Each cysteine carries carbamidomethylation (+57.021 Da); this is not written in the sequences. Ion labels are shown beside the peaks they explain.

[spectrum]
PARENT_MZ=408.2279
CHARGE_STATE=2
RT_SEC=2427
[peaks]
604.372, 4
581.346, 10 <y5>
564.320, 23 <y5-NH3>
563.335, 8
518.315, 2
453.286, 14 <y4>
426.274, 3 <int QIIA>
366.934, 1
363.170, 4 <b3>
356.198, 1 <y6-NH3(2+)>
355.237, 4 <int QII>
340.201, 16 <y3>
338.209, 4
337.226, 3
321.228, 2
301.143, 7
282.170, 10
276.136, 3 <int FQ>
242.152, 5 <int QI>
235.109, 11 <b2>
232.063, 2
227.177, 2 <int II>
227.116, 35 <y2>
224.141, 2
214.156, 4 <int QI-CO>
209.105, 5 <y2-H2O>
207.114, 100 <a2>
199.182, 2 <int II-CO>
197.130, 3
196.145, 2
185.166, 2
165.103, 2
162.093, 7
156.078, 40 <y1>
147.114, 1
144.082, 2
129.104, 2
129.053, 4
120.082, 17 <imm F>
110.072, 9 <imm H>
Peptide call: SFQIIAH
Match probability: 98%
Formula: C38H58N10O10
Share of listed intensity explained: 82%
Backbone bonds with an ion: 5 of 6
Stretches of unproven order: S1-F2

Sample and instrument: Origin (species): Homo sapiens. The experiment used HCD for fragmentation.